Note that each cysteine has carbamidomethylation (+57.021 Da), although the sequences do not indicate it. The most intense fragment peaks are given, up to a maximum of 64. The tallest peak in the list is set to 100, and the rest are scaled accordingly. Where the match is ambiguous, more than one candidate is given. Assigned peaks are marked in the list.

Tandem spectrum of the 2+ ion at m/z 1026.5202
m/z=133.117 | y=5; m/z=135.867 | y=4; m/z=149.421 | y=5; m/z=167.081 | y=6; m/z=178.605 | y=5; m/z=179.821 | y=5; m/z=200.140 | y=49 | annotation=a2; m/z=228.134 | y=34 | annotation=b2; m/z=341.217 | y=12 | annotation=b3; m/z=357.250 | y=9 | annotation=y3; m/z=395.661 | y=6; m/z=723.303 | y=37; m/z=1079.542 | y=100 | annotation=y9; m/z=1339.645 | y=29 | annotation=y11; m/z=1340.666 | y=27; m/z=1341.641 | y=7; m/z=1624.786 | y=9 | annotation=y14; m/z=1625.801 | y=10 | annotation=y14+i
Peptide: NILSPSTPYPPYSYDPLK
Confidence: strong
Mods: none | Calculated monoisotopic mass: 2051.0252 Da | Precursor mass error: +0.3 ppm | Cleavages seen: 6 of 17 | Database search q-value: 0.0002 | Protein: Kinesin-like protein KIF13A isoform X1 (LOC113501815, A0A7E5WDX4) | Location: 628-645 | Stretches of unproven order: N1-I2, P5-T7, P8-Y9, P10-D15, P16-K18

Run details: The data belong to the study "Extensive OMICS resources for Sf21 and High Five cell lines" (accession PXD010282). The study covers Spodoptera frugiperda and Trichoplusia ni. Sample details: strain: High Five; material: cells; extract: tryptic peptides, high pH reversed-phase prefractionated; method: MaxQuant Andromeda peak list, HCD FTMS. Digestion: trypsin. The peak lists were processed by MaxQuant, which moves fragments of known charge to their 1+ m/z.